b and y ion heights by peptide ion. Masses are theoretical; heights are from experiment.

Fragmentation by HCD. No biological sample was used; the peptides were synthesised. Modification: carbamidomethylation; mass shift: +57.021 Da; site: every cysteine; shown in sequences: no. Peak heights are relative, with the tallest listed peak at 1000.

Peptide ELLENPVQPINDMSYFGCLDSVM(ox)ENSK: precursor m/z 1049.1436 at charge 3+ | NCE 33
147.113 217 (y1+); 234.145 285 (y2+);
243.134 848 (b2+); 348.188 438 (y3+);
356.218 270 (b3+); 477.230 395 (y4+);
485.261 152 (b4+); 599.304 377 (b5+);
599.758 170 (y10++); 624.266 758 (y5+);
696.356 181 (b6+); 723.334 212 (y6+);
795.425 217 (b7+); 810.366 657 (y7+);
923.483 860 (b8+); 925.393 1000 (y8+);
1038.477 456 (y9+); 1133.620 240 (b10+);
1247.663 48 (b11+); 1255.529 265 (y11+);
1331.085 50 (y23++); 1362.690 127 (b12+)

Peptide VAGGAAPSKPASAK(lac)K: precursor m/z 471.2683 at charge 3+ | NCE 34
147.113 145 (y1+); 171.113 369 (b2+);
228.134 40 (b3+); 347.229 185 (y2+);
401.245 78 (y7++); 493.287 488 (y9++);
505.298 145 (y4+); 528.806 157 (y10++);
576.335 45 (y5+); 621.346 348 (y13++);
656.865 127 (y14++); 673.388 1000 (y6+);
801.483 102 (y7+); 888.515 140 (y8+);
985.568 919 (y9+); 1056.605 67 (y10+)

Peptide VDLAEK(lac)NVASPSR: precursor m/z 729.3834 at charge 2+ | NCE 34
175.119 172 (y1+); 215.103 319 (b2+);
262.151 34 (y2+); 328.187 384 (b3+);
359.204 633 (y3+); 399.224 96 (b4+);
446.236 706 (y4+); 465.754 16 (y8++);
517.273 851 (y5+); 528.266 62 (b5+);
530.275 14 (y9++); 565.794 16 (y10++);
616.341 343 (y6+); 622.336 19 (y11++);
728.383 65 (b6+); 730.384 927 (y7+);
842.425 89 (b7+); 930.500 834 (y8+);
941.494 84 (b8+); 1059.543 1000 (y9+);
1130.580 845 (y10+); 1243.664 152 (y11+);
1358.691 126 (y12+)